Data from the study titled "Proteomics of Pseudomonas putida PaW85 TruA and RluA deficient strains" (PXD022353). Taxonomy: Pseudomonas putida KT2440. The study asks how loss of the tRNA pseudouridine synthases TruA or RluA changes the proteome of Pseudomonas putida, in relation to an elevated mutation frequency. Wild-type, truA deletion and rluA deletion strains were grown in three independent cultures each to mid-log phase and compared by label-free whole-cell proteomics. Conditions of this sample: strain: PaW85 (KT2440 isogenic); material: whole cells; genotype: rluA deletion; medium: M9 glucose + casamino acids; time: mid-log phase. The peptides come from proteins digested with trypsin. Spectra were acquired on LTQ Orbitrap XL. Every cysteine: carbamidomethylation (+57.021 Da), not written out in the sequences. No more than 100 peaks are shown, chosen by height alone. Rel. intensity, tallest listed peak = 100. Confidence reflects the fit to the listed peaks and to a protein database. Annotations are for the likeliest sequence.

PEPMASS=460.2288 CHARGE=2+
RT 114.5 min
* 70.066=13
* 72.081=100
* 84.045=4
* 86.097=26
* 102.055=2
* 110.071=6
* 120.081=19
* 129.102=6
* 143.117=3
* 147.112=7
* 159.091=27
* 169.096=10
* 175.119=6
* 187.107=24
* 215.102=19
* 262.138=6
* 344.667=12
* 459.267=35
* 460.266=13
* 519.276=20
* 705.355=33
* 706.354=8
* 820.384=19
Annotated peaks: 72.081 V immonium; 705.355 y6; 159.091 W immonium; 86.097 L/I immonium; 187.107 a2; 519.276 y5; 820.384 y7; 215.102 b2; 344.667 y6-NH3^2; 706.354 y6 13C; 147.112 y1; 129.102 y1-H2O; 262.138 y2
Candidate sequences:
- VDWGSLDK (0.99)
Modified residues: none
Elemental formula: C41H62N10O14
Calculated monoisotopic mass: 918.4447 Da
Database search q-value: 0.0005
Protein match: 4-hydroxy-tetrahydrodipicolinate synthase (dapA, Q88NH2)
Protein positions: 19-26
Taxon: Pseudomonas putida
Order taken from the database: G4-L6